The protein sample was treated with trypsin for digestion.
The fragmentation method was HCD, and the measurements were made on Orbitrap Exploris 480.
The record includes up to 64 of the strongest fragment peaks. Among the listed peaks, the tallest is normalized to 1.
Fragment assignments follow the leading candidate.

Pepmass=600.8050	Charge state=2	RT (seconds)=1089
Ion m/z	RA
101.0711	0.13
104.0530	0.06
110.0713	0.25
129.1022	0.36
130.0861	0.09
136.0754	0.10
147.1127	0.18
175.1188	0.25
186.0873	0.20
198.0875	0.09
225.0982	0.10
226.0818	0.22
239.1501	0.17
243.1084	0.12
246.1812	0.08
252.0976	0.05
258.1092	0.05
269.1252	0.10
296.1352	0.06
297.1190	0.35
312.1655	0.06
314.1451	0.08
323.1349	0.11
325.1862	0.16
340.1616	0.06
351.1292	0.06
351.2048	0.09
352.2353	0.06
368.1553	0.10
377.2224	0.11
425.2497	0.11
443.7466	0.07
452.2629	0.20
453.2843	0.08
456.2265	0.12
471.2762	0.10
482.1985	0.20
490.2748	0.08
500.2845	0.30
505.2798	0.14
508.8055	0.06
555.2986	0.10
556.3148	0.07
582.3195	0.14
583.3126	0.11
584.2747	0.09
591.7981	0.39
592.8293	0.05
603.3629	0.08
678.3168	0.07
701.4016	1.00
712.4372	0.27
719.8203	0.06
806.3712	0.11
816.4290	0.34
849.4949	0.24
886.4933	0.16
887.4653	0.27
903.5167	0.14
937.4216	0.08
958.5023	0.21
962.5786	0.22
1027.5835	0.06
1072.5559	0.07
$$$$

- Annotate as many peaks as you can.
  {"a1": 101.0711, "imm M": 104.0530, "y1-H2O": 129.1022, "y1-NH3": 130.0861, "y1": 147.1127, "NA internal": 186.0873, "b2-H2O": 225.0982, "b2-NH3": 226.0818, "b2": 243.1084, "y2": 246.1812, "AAD internal": 258.1092, "b3-H2O": 296.1352, "b3-NH3": 297.1190, "b3": 314.1451, "PVQ internal": 325.1862, "y6²⁺": 351.2048, "b4-NH3": 368.1553, "y3": 377.2224, "PVQM internal": 456.2265, "b5-H2O": 482.1985, "y4": 505.2798, "PVQMV internal": 555.2986, "precursor-H2O²⁺": 591.7981, "b7-H2O": 678.3168, "y6": 701.4016, "b8-H2O": 806.3712, "y7": 816.4290, "y8": 887.4653, "b9-H2O": 937.4216, "y9": 958.5023}

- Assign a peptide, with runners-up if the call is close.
  QNAADPVQMVK
Confidence in the match: 0.99